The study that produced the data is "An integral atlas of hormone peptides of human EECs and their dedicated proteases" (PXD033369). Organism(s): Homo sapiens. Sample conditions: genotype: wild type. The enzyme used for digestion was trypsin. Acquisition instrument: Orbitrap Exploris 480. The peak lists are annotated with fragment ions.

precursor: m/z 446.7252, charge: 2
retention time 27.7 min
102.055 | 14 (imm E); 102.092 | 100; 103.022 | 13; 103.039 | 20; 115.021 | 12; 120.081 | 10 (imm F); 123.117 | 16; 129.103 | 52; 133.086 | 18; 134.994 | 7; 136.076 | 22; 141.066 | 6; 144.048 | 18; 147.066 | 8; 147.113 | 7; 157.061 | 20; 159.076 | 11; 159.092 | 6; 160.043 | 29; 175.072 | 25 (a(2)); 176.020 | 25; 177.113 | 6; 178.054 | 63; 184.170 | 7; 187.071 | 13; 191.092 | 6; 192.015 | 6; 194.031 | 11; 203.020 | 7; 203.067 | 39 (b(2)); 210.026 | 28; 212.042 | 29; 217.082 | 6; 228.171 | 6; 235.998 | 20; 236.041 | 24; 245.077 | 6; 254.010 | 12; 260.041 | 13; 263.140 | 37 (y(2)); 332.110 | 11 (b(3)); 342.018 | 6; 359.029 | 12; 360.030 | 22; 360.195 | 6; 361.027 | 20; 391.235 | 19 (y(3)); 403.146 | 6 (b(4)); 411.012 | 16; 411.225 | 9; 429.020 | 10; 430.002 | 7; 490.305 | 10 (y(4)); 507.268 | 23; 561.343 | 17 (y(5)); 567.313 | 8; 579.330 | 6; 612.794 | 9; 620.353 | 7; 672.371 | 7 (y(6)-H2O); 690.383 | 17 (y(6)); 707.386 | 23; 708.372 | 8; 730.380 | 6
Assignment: SDEAVKPF
Match probability: 0.99
Next best: nothing close
Chemical formula: C40H61N9O14
Theoretical neutral mass: 891.4338 Da
Matched intensity: 20%
Protein's organism: Homo sapiens
Measured neutral mass: 891.436 Da
Termini: one end was not made by the enzyme